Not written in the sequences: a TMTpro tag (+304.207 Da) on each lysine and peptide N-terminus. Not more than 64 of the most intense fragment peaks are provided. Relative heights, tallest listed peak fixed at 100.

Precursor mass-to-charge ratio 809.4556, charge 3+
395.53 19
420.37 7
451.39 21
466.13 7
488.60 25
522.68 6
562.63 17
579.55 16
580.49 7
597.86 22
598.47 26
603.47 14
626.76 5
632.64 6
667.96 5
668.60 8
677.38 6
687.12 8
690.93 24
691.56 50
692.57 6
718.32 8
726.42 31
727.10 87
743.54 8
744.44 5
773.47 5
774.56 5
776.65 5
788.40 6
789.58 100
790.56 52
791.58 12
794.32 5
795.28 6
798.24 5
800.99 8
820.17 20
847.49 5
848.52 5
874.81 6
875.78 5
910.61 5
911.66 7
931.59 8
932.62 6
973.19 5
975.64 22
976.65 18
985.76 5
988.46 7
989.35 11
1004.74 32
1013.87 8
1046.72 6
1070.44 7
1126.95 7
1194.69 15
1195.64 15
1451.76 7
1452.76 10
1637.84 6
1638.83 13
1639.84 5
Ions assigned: y4++ = 395.53, y1 = 451.39, y5++ = 488.60, b7++ = 562.63, y2 = 579.55, y2 iso1 = 580.49, b8++ = 597.86, b3 = 603.47, b9++ = 690.93, b10++ = 726.42, y4 = 789.58, b5 = 847.49, y5 = 975.64, y14++ = 1004.74, y6 = 1046.72, b8 = 1194.69, b10 = 1451.76, b11 = 1637.84
Best candidate: NLAPFFEAWAWPIQK [0.99]
Elemental formula: C107[13C]14H174N22[15N]4O26 | Theoretical neutral mass: 2425.3444 Da | Mass error: +0.2 ppm | Source protein: TRPM8 channel-associated factor 1 (TCAF1, Q9Y4C2) | Organism: Homo sapiens | Neutral mass: 2425.345 Da

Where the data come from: Sample from Homo sapiens. Sample details: strain: HEK293T; material: cultured cells; extract: AHA-labelled newly synthesized proteins, streptavidin enrichment. Cleaved with trypsin. Fragmentation: CID; instrument: Orbitrap Fusion Lumos. Low-resolution MS/MS; allow 0.5 m/z on fragment masses.